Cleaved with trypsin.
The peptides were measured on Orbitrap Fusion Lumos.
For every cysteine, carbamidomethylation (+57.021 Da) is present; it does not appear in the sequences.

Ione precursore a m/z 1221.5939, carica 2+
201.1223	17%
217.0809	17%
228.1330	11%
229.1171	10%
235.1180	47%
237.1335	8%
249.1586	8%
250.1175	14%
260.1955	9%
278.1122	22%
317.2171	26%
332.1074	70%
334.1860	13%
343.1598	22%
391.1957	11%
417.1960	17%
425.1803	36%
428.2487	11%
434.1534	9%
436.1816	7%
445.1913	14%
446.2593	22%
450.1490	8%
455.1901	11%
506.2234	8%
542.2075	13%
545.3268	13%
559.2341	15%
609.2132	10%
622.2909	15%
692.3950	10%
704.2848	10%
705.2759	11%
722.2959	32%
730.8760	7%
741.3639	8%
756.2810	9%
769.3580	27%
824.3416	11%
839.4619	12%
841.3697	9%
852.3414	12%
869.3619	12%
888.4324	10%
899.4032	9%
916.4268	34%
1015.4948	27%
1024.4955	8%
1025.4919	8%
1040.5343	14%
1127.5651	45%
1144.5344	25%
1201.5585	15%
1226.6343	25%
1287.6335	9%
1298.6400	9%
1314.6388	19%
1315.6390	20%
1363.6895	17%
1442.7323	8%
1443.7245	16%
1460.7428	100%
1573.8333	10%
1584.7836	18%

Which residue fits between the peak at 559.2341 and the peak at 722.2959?
For a gap of 163.0618, the match is tyrosine (Y), with residue mass 163.0633.

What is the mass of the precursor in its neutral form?
The calculation (m/z − 1.00728) × 2 returns 2441.173 Da.

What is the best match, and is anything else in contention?
1. SEDINYFIPHVSSNFFVEGLK	99%

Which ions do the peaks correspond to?
| m/z | ion |
|---|---|
| 260.1955 | y2 |
| 317.2171 | y3 |
| 446.2593 | y4 |
| 545.3268 | y5 |
| 692.3950 | y6 |
| 839.4619 | y7 |
| 1040.5343 | y9 |
| 1127.5651 | y10 |
| 1226.6343 | y11 |
| 1363.6895 | y12 |
| 1460.7428 | y13 |
| 730.8760 | y13^2+ |
| 1573.8333 | y14 |
| 217.0809 | b2 |
| 332.1074 | b3 |
| 445.1913 | b4 |
| 559.2341 | b5 |
| 722.2959 | b6 |
| 869.3619 | b7 |
| 428.2487 | y4-H2O |
| 1442.7323 | y13-H2O |
| 1443.7245 | y13-NH3 |
| 542.2075 | b5-NH3 |
| 704.2848 | b6-H2O |
| 705.2759 | b6-NH3 |
| 852.3414 | b7-NH3 |
| 417.1960 | a4 |
| 841.3697 | a7 |
| 201.1223 | internal DI-CO |
| 228.1330 | internal IN |
| 229.1171 | internal DI |
| 235.1180 | internal PH |
| 237.1335 | internal HV |
| 250.1175 | internal NY-CO |
| 278.1122 | internal NY |
| 334.1860 | internal PHV |
| 343.1598 | internal DIN |
| 391.1957 | internal INY |
| 425.1803 | internal NYF |
| 436.1816 | internal SSNF |
| 506.2234 | internal DINY |
| 622.2909 | internal PHVSSN |

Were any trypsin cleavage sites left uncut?
None were missed.

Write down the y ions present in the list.
y2, y3, y4, y5, y6, y7, y9, y10, y11, y12, y13 and y14.

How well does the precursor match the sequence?
Calc. m/z 1221.6024, error -7.0 ppm.

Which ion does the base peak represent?
What appears at m/z 1460.7428 is y13, namely the last 13 residues (PHVSSNFFVEGLK), charge 1+.